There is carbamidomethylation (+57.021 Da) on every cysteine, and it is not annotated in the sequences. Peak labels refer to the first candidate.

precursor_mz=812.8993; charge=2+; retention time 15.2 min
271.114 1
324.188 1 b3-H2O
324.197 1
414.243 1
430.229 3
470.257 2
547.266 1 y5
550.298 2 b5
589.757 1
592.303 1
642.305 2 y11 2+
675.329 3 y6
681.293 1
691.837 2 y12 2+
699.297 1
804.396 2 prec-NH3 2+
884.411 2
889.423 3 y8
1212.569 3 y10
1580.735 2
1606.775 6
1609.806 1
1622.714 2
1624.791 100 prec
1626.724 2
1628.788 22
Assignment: EIVAHWVDQVGDEK
Reliability: high, 90%
Modifications: none | Molecular formula: C72H109N19O24 | Calculated monoisotopic mass: 1623.7893 Da | Precursor error: -3.2 ppm | Bond coverage: 7 of 13 | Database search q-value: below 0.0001 | From protein: Oxysterol-binding protein homolog 2 (OSH2, Q12451) | Observed mass: 1623.784 Da | Stretches of unproven order: E1-I2, V7-D8, V10-K14

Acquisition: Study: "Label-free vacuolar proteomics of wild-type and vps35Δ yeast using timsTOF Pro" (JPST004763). Sample from Saccharomyces cerevisiae. The sample: strain: BY4741; material: isolated vacuoles; genotype: vps35 deletion; time: stationary phase. Peptides were produced with trypsin as the protease. Source instrument: timsTOF Pro.